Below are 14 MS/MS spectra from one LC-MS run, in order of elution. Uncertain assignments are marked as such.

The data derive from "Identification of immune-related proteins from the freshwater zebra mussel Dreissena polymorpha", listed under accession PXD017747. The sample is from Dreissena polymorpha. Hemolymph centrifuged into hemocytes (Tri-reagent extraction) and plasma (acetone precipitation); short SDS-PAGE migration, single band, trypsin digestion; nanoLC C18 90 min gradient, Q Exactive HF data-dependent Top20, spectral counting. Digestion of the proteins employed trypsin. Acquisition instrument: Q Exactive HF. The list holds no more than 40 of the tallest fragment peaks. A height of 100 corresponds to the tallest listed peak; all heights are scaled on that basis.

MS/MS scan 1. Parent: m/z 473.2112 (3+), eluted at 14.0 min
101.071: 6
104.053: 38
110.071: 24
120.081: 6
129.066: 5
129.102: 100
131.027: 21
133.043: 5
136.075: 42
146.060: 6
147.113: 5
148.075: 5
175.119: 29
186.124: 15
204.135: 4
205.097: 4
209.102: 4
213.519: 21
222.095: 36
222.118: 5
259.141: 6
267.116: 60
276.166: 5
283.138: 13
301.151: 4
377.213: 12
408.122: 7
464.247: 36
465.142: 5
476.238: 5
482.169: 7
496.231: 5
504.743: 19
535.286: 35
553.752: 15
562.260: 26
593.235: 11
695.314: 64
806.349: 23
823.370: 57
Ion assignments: y1 +R 175.119, y2 +T 276.166, y3 +T 377.213, y4 +S 464.247, y5 +A 535.286, y6 +C(+57.02) 695.314, y2-NH3 259.141, immonium M 104.053, immonium C(cam) 133.043, immonium Y 136.075
Possible peptides:
- (+42.01)-MYNGKSC(+57.02)ASTTR: 90%
Bonds covered: 6 of 11; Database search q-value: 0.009; Source protein: Uncharacterized protein (DPMN_050906, A0A9D4CIF8); Residues the ladder does not order: M1-S6

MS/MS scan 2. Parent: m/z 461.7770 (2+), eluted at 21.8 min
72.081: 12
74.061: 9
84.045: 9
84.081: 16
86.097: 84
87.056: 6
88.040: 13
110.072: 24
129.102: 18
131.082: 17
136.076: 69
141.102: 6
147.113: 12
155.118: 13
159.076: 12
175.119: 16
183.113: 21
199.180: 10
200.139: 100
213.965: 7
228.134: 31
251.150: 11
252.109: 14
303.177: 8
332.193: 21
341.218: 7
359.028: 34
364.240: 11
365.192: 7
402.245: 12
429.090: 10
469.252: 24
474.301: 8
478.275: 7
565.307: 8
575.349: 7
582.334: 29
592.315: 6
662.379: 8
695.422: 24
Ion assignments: y1 +K 147.113, y3 +NA 332.193, y4 +H 469.252, y5 +L 582.334, y6 +I 695.422, b2 +NL 228.134, b3 +I 341.218, y1-H2O 129.102, y5-NH3 565.307, a1 87.056, a2 200.139, int(LH) 251.150, int(HN) 252.109, int(LHN) 365.192, int(ILHN) 478.275, immonium K-NH3 84.081, immonium L/I 86.097, immonium H 110.072
Possible peptides:
- NLILHNAK: 85%
Bonds covered: 5 of 7; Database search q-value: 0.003; Source protein: SAM-dependent MTase RsmB/NOP-type domain-containing protein (DPMN_169396, A0A9D4IC68); Residues the ladder does not order: N1-L2, N6-A7

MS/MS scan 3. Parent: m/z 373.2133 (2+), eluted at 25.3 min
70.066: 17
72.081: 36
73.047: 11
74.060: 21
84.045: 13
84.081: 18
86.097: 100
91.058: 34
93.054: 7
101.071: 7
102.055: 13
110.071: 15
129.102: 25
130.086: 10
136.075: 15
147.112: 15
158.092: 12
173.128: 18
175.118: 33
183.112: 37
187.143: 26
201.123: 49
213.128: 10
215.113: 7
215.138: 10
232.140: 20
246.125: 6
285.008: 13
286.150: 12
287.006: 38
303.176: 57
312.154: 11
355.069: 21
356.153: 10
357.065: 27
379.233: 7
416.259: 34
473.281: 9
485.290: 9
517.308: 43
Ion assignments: none made
Possible peptides: no confident match

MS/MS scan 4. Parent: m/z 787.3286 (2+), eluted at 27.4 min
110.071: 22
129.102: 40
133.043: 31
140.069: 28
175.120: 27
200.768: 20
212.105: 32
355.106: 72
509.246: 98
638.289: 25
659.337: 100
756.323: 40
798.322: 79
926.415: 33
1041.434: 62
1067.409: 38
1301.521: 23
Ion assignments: none made
Possible peptides: no peptide assigned

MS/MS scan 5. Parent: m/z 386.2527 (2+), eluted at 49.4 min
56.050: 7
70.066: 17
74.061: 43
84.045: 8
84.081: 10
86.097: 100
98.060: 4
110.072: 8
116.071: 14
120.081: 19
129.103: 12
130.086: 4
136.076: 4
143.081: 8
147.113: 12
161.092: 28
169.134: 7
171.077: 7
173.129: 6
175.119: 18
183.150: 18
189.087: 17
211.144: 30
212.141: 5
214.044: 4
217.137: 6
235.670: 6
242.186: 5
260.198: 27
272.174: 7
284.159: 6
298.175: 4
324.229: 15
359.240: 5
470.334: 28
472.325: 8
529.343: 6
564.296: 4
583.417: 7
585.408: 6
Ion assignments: y1 +K 147.113, y2 +L 260.198, y4 +PI 470.334, y4^2 235.670, y5 +L 583.417, b2 +TS 189.087, y1-H2O 129.103, y1-NH3 130.086, y2-H2O 242.186, b2-H2O 171.077, b3-H2O 284.159, a1 74.061, a2 161.092, int(LP-CO) 183.150, int(LP) 211.144, int(SLP) 298.175, int(LPI) 324.229, immonium P 70.066, immonium K-NH3 84.081, immonium L/I 86.097
Possible peptides:
- TSLPILK: 60%

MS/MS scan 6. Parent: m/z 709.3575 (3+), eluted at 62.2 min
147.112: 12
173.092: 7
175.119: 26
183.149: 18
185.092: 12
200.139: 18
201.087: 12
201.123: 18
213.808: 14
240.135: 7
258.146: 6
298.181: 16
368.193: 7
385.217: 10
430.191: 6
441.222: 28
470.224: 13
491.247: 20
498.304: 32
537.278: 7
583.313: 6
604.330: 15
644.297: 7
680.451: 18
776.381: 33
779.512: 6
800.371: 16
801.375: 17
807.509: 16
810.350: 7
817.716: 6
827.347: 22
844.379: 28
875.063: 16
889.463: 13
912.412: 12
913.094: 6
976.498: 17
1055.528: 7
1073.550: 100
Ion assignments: none made
Possible peptides: unassigned

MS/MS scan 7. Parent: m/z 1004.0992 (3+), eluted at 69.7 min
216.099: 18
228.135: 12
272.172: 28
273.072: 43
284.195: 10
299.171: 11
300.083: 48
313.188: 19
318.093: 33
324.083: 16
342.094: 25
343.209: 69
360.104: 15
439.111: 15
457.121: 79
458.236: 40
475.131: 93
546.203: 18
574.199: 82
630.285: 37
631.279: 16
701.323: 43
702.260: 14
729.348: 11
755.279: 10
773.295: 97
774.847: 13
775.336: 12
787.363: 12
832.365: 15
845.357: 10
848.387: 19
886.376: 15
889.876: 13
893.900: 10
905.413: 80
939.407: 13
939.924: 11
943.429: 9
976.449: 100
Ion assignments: none made
Possible peptides: unknown

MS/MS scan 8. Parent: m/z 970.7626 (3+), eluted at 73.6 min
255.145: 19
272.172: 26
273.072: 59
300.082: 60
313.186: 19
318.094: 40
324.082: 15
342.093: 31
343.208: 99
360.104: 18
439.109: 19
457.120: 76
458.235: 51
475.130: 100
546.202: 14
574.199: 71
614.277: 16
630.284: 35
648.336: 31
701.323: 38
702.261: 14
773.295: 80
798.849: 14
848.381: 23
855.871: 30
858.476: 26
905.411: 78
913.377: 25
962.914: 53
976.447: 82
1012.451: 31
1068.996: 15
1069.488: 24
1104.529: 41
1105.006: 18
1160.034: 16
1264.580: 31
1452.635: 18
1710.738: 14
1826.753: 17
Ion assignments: none made
Possible peptides: no reliable match
Several fragments fit a peptide of similar m/z: C(+57.02)DEDVAALVIDNGSGMC(+57.02)KAGFAGDDAPR/3 at m/z 971.10, with y2 272.172, y3 343.208, y4 458.235, y6 630.284, y7 701.323, y9 905.411, y10 976.447, y12 1264.580, y14 1452.635, y17 1710.738

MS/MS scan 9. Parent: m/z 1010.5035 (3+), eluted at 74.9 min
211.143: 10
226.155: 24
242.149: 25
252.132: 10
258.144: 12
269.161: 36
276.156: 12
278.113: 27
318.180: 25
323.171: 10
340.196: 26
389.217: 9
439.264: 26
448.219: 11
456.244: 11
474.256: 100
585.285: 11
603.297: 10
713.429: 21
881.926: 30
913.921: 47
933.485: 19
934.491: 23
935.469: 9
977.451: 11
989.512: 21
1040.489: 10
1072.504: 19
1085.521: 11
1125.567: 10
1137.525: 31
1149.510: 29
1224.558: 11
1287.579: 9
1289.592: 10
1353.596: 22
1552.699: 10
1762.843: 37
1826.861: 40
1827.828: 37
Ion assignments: none made
Possible peptides: not identified

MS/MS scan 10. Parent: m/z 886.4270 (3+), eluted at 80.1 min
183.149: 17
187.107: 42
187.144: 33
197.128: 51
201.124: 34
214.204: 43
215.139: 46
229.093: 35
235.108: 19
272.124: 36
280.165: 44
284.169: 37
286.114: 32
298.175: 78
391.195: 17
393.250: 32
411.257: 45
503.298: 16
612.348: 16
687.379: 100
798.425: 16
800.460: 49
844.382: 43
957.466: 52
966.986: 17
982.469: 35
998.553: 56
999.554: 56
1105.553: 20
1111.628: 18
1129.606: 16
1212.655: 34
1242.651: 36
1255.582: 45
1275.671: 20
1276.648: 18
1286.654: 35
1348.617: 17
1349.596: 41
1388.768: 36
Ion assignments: none made
Possible peptides: unassigned

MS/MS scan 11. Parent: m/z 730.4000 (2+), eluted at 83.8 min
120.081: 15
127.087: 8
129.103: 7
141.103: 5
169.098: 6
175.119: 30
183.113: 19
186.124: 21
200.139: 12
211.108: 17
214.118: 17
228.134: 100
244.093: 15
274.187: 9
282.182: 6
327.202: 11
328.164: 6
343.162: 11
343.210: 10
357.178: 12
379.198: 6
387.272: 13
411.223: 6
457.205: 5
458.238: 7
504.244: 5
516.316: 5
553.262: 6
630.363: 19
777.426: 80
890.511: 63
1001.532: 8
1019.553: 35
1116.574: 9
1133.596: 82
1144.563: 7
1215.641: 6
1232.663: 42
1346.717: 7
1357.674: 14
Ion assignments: none made
Possible peptides: unknown

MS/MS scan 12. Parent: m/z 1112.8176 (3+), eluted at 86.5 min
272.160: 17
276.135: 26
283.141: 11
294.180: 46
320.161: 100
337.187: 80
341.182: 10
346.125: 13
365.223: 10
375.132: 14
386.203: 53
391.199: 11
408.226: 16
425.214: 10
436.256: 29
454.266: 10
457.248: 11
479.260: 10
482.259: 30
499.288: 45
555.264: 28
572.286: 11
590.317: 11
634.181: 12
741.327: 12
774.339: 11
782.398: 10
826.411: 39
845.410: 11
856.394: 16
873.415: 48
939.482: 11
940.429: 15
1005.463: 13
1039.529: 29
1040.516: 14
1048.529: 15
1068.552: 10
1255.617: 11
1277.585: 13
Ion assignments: none made
Possible peptides: no confident match

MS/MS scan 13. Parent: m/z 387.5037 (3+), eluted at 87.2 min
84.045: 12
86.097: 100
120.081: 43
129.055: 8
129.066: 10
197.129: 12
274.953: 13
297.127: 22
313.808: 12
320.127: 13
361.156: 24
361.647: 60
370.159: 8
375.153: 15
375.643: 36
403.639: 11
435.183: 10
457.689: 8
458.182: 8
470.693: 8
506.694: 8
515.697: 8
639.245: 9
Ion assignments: none made
Possible peptides: not identified

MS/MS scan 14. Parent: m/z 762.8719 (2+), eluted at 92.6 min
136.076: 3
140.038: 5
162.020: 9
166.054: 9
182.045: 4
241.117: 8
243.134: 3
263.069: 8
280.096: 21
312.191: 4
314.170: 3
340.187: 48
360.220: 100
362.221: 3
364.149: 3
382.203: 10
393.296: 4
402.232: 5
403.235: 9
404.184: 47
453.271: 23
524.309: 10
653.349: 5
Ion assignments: none made
Possible peptides: no peptide assigned